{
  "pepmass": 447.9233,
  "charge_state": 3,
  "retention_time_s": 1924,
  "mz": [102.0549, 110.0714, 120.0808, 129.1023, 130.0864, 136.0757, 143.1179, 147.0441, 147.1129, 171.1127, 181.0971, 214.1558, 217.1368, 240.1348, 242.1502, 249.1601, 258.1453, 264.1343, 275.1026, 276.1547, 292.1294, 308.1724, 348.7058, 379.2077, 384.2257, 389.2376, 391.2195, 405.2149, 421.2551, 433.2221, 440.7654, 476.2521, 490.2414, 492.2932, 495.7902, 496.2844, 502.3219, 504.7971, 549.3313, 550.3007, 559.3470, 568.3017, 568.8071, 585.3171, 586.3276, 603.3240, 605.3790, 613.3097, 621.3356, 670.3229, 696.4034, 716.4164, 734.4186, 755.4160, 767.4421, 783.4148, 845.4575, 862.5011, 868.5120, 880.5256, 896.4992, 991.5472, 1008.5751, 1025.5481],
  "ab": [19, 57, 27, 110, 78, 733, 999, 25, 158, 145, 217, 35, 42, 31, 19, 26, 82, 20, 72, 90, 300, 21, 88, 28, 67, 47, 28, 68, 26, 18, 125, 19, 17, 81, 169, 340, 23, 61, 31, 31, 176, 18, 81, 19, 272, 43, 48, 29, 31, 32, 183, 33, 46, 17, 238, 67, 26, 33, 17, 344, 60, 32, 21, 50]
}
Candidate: GLYQLAHGLIEK
Estimated confidence: secure, 99%
Molecular formula: C62H100N16O17 | Calculated monoisotopic mass: 1340.7452 Da | Cleavages seen: 10 of 11 | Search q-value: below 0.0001 | Protein: Heme NO binding domain protein (Celly_1240, F0RGN9) | Observed mass: 1340.748 Da
Ion assignments: {"102.0549": "imm(E)", "110.0714": "imm(H)", "129.1023": "y1-H2O", "130.0864": "y1-NH3", "136.0757": "imm(Y)", "143.1179": "a2", "147.1129": "y1", "171.1127": "b2", "214.1558": "int(QL-CO)", "242.1502": "int(QL)", "258.1453": "y2-H2O", "264.1343": "int(YQ-CO)", "276.1547": "y2", "292.1294": "int(YQ)", "308.1724": "int(HGL)", "348.7058": "y6 2+", "379.2077": "int(LAHG)", "384.2257": "y7 2+", "389.2376": "y3", "391.2195": "y10 3+", "405.2149": "int(LYQ)", "421.2551": "int(HGLI)", "440.7654": "y8 2+", "476.2521": "int(YQLA)", "495.7902": "y9-H2O 2+", "496.2844": "y9-NH3 2+", "502.3219": "y4", "504.7971": "y9 2+", "559.3470": "y5", "586.3276": "y10 2+", "696.4034": "y6", "755.4160": "a7", "767.4421": "y7", "783.4148": "b7", "880.5256": "y8", "991.5472": "y9-NH3", "1008.5751": "y9"}

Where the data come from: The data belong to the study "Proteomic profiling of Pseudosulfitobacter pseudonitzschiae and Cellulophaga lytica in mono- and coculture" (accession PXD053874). Species in the dataset: Cellulophaga lytica and Pseudosulfitobacter pseudonitzschiae. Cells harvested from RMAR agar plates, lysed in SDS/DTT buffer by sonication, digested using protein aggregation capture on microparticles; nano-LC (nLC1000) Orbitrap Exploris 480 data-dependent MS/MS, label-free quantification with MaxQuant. Conditions of this sample: material: cells from agar colonies; medium: RMAR agar (1.2% agar). Peptides were produced with trypsin as the protease. The instrument was Orbitrap Exploris 480, and the fragmentation method was HCD.